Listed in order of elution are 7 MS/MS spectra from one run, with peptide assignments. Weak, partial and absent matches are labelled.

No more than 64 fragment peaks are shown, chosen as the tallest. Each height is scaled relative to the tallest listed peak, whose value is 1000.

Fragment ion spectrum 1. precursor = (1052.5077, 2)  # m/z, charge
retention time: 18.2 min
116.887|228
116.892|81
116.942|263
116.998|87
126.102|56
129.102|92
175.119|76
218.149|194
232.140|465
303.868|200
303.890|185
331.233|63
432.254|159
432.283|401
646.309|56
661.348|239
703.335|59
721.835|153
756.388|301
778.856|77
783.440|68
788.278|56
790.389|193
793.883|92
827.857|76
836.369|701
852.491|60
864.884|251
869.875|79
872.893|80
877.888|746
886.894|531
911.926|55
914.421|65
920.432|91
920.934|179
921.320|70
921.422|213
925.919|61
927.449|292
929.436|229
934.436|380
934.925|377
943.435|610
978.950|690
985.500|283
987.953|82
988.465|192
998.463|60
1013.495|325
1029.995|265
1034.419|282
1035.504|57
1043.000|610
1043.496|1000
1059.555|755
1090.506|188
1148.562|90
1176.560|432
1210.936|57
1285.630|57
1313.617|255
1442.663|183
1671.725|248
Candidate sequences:
  RETTGTGPNVYHENDTIAK via the M+1 peak - 99%
Fragment matches: y1-H2O = 129.102, y2 = 218.149, y3 = 331.233, y4 = 432.283, b6 = 646.309, y6 = 661.348, b7 = 703.335, b13 2+ = 721.835, b14 2+ = 778.856, y7 = 790.389, b15-NH3 2+ = 827.857, b15 2+ = 836.369, b16-H2O 2+ = 877.888, b16 2+ = 886.894, b9 = 914.421, y8 = 927.449, b17-H2O 2+ = 934.436, b17-NH3 2+ = 934.925, b17 2+ = 943.435, b18 2+ = 978.950, a10 = 985.500, b10 = 1013.495, p-H2O 2+ = 1043.000, p-NH3 2+ = 1043.496, y9 = 1090.506, a11 = 1148.562, b11 = 1176.560, a12 = 1285.630, b12 = 1313.617, b13 = 1442.663, b15 = 1671.725

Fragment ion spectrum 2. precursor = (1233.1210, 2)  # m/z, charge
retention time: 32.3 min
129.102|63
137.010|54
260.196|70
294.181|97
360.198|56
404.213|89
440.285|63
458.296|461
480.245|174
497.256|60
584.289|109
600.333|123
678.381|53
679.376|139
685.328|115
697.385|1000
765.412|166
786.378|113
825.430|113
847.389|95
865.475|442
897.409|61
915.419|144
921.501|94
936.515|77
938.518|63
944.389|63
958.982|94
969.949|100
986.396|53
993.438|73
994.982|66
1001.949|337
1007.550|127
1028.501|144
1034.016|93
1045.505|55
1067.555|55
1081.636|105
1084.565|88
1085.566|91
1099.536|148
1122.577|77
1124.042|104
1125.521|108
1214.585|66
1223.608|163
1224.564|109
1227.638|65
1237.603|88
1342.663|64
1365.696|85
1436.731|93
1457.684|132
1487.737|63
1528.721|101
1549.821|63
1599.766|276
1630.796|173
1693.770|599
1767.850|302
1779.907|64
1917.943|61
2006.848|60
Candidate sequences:
  FIESAHTELAKDDAAPAPPVADAK via the M+1 peak - 99%
Fragment matches: y1-H2O = 129.102, int. PPV = 294.181, y4 = 404.213, int. PPVAD = 480.245, y6 = 600.333, y7-H2O = 679.376, b6 = 685.328, y7 = 697.385, b7 = 786.378, y9 = 865.475, b8-H2O = 897.409, b8 = 915.419, y10 = 936.515, y19 2+ = 958.982, y11 = 1007.550, b9 = 1028.501, b10 = 1099.536, y12 = 1122.577, b22 2+ = 1124.042, p-H2O 2+ = 1223.608, b11 = 1227.638, y13 = 1237.603, b12 = 1342.663, y14 = 1365.696, y15 = 1436.731, b13 = 1457.684, b14 = 1528.721, y16 = 1549.821, b15 = 1599.766, b17 = 1767.850, y18 = 1779.907

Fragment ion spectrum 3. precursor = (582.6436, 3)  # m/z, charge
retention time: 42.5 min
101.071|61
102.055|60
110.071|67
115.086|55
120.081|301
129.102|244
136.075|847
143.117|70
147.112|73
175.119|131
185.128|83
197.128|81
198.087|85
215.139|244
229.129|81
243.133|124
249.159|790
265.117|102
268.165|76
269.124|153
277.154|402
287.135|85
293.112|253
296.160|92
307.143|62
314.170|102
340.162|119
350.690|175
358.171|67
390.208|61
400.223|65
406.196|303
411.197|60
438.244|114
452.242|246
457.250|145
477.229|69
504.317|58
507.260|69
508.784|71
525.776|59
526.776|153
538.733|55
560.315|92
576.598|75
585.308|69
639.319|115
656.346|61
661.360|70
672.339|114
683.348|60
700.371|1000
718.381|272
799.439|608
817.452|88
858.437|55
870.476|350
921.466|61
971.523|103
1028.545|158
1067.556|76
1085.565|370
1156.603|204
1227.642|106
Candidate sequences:
  IYELAAGGTAVGT[Dehydrated]GLNTR - 80%
Fragment matches: E immonium = 102.055, Y immonium = 136.075, y1 = 175.119, int. LA = 185.128, int. GT[Dehydrated]G = 198.087, int. EL-CO = 215.139, int. EL = 243.133, a2 = 249.159, int. YE-CO = 265.117, b2 = 277.154, int. AGGT = 287.135, int. YE = 293.112, int. ELA-H2O = 296.160, int. ELA = 314.170, y7 2+ = 350.690, y3 = 390.208, y8 2+ = 400.223, b3 = 406.196, int. YELA = 477.229, y5 = 560.315, b6 = 661.360, y7-NH3 = 683.348, y7 = 700.371, b7 = 718.381, y8 = 799.439, b9-H2O = 858.437, y9 = 870.476, y10 = 971.523, y11 = 1028.545, y12-H2O = 1067.556, y12 = 1085.565, y13 = 1156.603, y14 = 1227.642

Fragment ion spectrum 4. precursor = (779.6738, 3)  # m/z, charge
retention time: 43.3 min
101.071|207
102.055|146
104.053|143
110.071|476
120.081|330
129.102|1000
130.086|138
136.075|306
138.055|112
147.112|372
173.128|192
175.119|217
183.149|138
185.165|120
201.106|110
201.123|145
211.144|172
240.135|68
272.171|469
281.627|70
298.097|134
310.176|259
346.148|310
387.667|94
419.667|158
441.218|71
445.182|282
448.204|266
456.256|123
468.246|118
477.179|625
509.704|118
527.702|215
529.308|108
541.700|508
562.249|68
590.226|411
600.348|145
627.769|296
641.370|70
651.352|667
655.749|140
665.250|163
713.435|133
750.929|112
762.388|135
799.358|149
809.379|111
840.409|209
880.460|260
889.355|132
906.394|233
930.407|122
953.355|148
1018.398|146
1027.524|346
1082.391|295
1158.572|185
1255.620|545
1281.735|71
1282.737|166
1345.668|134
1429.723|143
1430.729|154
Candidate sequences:
  RN[Ammonia-loss]GHNEM[Oxidation]DEPMFTQPLMYK - 65%
  RNGHN[Ammonia-loss]EM[Oxidation]DEPMFTQPLMYK - 5%
Positional isomers that this scan does not fully resolve.
Fragment matches for the first candidate: Q immonium = 101.071, E immonium = 102.055, M immonium = 104.053, H immonium = 110.071, F immonium = 120.081, y1-H2O = 129.102, y1-NH3 = 130.086, Y immonium = 136.075, y1 = 147.112, int. PL-CO = 183.149, int. PL = 211.144, b5 2+ = 281.627, y2 = 310.176, b6 2+ = 346.148, b7 2+ = 419.667, y3 = 441.218, b4 = 448.204, b8 2+ = 477.179, b9 2+ = 541.700, b5 = 562.249, b10 2+ = 590.226, y5 = 651.352, b11 2+ = 655.749, y6-NH3 = 762.388, y7 = 880.460, b8-CH4SO = 889.355, b8 = 953.355, b9-CH4SO = 1018.398, y8 = 1027.524, b9 = 1082.391, y9 = 1158.572, y10 = 1255.620

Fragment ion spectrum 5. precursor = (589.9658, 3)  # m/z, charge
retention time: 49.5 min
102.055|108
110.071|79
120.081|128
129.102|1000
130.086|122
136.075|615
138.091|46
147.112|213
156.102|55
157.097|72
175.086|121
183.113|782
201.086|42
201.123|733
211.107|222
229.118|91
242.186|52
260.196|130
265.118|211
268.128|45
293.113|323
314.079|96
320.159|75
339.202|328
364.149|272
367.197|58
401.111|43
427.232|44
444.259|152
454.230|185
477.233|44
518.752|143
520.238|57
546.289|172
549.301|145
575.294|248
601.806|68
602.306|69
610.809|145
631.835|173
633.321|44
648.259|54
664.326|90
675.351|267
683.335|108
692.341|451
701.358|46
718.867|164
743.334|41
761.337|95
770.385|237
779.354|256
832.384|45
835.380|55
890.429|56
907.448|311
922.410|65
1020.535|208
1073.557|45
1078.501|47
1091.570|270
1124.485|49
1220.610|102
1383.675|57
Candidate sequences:
  EVGVYEALKDDSW[Oxidation]LK - 75%
Fragment matches: a1 = 102.055, y1-H2O = 129.102, y1-NH3 = 130.086, Y immonium = 136.075, y1 = 147.112, int. VG = 157.097, int. EA = 201.086, a2 = 201.123, b2-H2O = 211.107, b2 = 229.118, y2-H2O = 242.186, y2 = 260.196, int. YE-CO = 265.118, b3-H2O = 268.128, int. YE = 293.113, int. GVY = 320.159, int. YEA = 364.149, b4-H2O = 367.197, y3-H2O = 444.259, y7 2+ = 454.230, int. YEAL = 477.233, y9 2+ = 546.289, y4 = 549.301, y10-H2O 2+ = 601.806, y10-H2O 2+ iso1 = 602.306, y10 2+ = 610.809, y5 = 664.326, y11-H2O 2+ = 683.335, y11 2+ = 692.341, y6-H2O = 761.337, y13 2+ = 770.385, y6 = 779.354, y7-NH3 = 890.429, y7 = 907.448, y8 = 1020.535, y9-H2O = 1073.557, y9 = 1091.570, y10 = 1220.610, y11 = 1383.675

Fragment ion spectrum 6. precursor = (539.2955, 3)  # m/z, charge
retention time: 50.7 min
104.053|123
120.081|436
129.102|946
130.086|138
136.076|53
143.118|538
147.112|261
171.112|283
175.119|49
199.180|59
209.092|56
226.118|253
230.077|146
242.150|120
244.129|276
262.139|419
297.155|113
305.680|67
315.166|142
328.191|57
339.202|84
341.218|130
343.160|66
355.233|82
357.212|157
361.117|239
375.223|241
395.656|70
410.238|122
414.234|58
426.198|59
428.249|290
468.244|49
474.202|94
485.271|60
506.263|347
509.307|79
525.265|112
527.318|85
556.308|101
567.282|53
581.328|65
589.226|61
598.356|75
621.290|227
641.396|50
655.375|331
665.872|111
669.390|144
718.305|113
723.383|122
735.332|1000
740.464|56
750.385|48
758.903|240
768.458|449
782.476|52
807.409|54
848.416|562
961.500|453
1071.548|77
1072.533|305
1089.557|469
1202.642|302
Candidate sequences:
  VADKIQLINN[Deamidated]MLDK - 98%
Fragment matches: M immonium = 104.053, y1-H2O = 129.102, y1-NH3 = 130.086, a2 = 143.118, y1 = 147.112, b2 = 171.112, int. NN[Deamidated] = 230.077, int. IQ = 242.150, y2-H2O = 244.129, y2 = 262.139, int. ADK = 315.166, b6 2+ = 328.191, int. LIN = 341.218, int. INN[Deamidated] = 343.160, int. IQL = 355.233, y3-H2O = 357.212, int. NN[Deamidated]M = 361.117, y3 = 375.223, b4 = 414.234, int. ADKI = 428.249, int. INN[Deamidated]M = 474.202, int. DKIQ = 485.271, y4 = 506.263, b5-H2O = 509.307, b5 = 527.318, y5 = 621.290, b6 = 655.375, y11 2+ = 665.872, y6-NH3 = 718.305, y12 2+ = 723.383, y6 = 735.332, a7 = 740.464, y13-NH3 2+ = 750.385, y13 2+ = 758.903, b7 = 768.458, y7 = 848.416, y8 = 961.500, y9-H2O = 1071.548, y9-NH3 = 1072.533, y9 = 1089.557, y10 = 1202.642

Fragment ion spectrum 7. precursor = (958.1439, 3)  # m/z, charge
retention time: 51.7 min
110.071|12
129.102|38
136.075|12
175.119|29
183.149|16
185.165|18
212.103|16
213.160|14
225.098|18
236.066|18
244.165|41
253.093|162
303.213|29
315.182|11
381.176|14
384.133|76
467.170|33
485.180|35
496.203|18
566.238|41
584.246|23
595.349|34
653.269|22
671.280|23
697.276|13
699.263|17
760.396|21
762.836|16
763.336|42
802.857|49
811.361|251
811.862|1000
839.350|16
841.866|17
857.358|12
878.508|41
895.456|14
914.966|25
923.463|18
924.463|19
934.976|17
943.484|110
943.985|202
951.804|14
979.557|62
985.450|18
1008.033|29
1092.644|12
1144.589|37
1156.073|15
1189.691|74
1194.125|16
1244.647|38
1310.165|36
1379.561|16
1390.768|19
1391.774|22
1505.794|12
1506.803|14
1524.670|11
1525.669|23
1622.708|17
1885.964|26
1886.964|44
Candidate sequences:
  DHMTVSWKPPADDGGSPITGYLLEKR via the M+2 peak - 99%
Fragment matches: H immonium = 110.071, Y immonium = 136.075, y1 = 175.119, a2 = 225.098, b2 = 253.093, y2 = 303.213, int. PPAD = 381.176, b3 = 384.133, b4-H2O = 467.170, b4 = 485.180, int. PPADD = 496.203, b5-H2O = 566.238, b5 = 584.246, y10 2+ = 595.349, b6-H2O = 653.269, b6 = 671.280, b7-H2O = 839.350, b7 = 857.358, y7 = 878.508, y18-NH3 2+ = 934.976, y18 2+ = 943.484, y18 2+ iso1 = 943.985, p-NH3 3+ = 951.804, y8 = 979.557, b8 = 985.450, y9 = 1092.644, y10 = 1189.691, y13 = 1390.768, y13 iso1 = 1391.774, y14 = 1505.794, y14 iso1 = 1506.803, y18 = 1885.964, y18 iso1 = 1886.964

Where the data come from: Material from Homo sapiens was analysed. The sample: material: right atrium biopsy; clinical group: mitral valve regurgitation; fraction: 3. The peptides come from proteins digested with trypsin. Fragmentation by HCD; spectra measured on Q Exactive.